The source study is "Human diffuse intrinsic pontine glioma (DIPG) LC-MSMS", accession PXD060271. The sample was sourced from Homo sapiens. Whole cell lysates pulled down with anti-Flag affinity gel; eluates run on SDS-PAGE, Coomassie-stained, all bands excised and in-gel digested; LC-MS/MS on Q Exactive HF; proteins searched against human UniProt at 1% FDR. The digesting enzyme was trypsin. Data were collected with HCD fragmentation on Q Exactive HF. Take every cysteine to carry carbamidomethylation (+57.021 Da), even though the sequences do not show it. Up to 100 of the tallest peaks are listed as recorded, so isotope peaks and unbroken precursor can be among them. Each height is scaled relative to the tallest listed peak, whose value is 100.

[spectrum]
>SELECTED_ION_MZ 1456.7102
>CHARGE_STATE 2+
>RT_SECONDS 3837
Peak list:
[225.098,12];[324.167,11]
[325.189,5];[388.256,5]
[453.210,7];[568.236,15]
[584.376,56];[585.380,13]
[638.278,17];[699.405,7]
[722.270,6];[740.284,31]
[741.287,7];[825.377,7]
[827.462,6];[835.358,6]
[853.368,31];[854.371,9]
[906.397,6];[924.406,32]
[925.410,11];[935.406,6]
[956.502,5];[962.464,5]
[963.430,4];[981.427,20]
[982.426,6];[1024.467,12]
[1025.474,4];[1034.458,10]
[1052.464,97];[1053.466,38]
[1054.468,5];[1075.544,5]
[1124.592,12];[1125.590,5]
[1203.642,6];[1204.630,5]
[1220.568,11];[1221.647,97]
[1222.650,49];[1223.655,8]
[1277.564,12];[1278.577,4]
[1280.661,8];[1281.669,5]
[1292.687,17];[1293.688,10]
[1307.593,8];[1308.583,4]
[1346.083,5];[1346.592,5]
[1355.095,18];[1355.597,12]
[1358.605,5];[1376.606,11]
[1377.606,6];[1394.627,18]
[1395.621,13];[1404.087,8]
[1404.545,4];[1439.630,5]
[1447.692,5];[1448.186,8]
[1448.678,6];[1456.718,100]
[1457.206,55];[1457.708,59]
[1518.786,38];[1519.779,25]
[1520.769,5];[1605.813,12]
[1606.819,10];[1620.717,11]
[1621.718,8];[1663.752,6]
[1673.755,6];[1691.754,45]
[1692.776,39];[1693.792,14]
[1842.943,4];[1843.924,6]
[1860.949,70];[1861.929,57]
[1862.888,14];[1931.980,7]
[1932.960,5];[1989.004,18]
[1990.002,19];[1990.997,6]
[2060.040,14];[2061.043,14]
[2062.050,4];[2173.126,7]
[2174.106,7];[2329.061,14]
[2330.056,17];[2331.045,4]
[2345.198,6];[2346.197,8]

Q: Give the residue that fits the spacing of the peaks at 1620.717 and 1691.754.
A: gap=71.037; residue=alanine (A); residue mass=71.037

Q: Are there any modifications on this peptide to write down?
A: No, none to report.

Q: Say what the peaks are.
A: y3 +QLK 388.256, y5 +PV 584.376, y6 +D 699.405, y7 +Q 827.462, y8 +E 956.502, y10 +PA 1124.592, y11 +P 1221.647, y12 +A 1292.687, y14 +PE 1518.786, y15 +S 1605.813, y18 +PAS 1860.949, y19 +A 1931.980, y20 +G 1989.004, y21 +A 2060.040, y22 +I 2173.126, y24 +GD 2345.198, b2 +SH 225.098, b3 +V 324.167, b4 +E 453.210, b5 +D 568.236, b7 +GD 740.284, b8 +I 853.368, b9 +A 924.406, b10 +G 981.427, b11 +A 1052.464, b13 +PA 1220.568, b14 +S 1307.593, b15 +S 1394.627, b17 +PE 1620.717, b18 +A 1691.754, b24 2329.061, y11-H2O 1203.642, y11-NH3 1204.630, y18-H2O 1842.943, y18-NH3 1843.924, b7-H2O 722.270, b8-H2O 835.358, b9-H2O 906.397, b10-H2O 963.430, b11-H2O 1034.458, b15-H2O 1376.606, b18-H2O 1673.755, a8 825.377, a11 1024.467, a18 1663.752, p-H2O²⁺ 1447.692, int PVQ 325.189, int PPAEQD 638.278, y5 13C 585.380, b7 13C 741.287, b8 13C 854.371, b9 13C 925.410, b10 13C 982.426, a11 13C 1025.474, b11 13C 1053.466, b11 13C2 1054.468, y10 13C 1125.590, y11 13C 1222.650, y11 13C2 1223.655, y12 13C 1293.688, b15-H2O 13C 1377.606, b15 13C 1395.621, p-H2O²⁺ 13C 1448.186, p-H2O²⁺ 13C2 1448.678, y14 13C 1519.779, y15 13C 1606.819, b17 13C 1621.718, y20 13C 1990.002, y20 13C2 1990.997, y21 13C 2061.043, y21 13C2 2062.050, b24 13C 2330.056, b24 13C2 2331.045, y24 13C 2346.197

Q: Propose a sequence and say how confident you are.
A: SHVEDGDIAGAPASSPEAPPAEQDPVQLK
ID confidence: confident

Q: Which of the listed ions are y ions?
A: y3, y5, y6, y7, y8, y10, y11, y12, y14, y15, y18, y19, y20, y21, y22 and y24.

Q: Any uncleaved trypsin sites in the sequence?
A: No, none.